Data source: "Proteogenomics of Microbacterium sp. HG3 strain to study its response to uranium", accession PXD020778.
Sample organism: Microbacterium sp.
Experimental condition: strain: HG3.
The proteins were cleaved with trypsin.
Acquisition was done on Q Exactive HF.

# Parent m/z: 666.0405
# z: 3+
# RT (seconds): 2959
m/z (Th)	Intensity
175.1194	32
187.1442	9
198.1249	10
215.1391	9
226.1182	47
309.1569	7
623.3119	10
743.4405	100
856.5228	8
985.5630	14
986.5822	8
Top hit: GAPQTVDTLKEIPETLKR [high]
PTMs: none; Theoretical neutral mass: 1995.1001 Da; Matched intensity: 90%; Backbone bonds with an ion: 5 of 17; Precursor neutral mass: 1995.100 Da
Peak annotations: 175.1194 y1 | 187.1442 int. TL-CO | 198.1249 a3 | 215.1391 int. TL | 226.1182 b3 | 743.4405 y6 | 856.5228 y7 | 985.5630 y8